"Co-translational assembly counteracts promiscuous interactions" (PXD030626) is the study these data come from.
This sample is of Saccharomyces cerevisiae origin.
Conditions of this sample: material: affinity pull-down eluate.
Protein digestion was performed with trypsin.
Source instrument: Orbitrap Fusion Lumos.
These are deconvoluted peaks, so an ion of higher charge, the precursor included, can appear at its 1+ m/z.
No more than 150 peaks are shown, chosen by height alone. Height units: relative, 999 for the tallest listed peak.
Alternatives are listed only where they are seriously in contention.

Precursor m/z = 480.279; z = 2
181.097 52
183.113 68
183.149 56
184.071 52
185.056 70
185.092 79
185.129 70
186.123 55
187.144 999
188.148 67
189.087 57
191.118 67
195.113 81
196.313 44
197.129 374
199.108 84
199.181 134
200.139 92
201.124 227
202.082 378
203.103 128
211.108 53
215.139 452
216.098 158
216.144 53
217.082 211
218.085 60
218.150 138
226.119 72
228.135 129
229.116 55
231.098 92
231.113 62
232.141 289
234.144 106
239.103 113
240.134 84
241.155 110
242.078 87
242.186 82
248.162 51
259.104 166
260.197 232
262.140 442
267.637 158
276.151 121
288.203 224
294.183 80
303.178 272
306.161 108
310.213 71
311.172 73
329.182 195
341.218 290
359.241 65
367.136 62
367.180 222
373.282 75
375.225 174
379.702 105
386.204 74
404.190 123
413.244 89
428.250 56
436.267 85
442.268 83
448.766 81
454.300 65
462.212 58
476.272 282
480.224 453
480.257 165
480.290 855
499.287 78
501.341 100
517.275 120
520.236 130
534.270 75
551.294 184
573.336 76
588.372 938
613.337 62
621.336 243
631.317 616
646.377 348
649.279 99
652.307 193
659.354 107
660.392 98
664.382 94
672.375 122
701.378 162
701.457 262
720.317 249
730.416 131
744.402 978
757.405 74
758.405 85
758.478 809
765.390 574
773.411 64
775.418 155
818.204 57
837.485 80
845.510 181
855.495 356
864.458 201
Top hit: NSGISQILK - high
Modified residues: none
Elemental formula: C41H74N12O14
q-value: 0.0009
From protein: Chromatin structure-remodeling complex protein RSC3 (RSC3, Q06639)
Position in protein: 346-354
Protein's organism: Saccharomyces cerevisiae
Precursor neutral mass: 958.543 Da
Identified fragments: 184.071 b2-H2O, 185.056 b2-NH3, 202.082 b2, 242.078 b3-NH3, 242.186 y2-H2O, 259.104 b3, 260.197 y2, 373.282 y3, 501.341 y4, 588.372 y5, 701.457 y6, 758.478 y7, 845.510 y8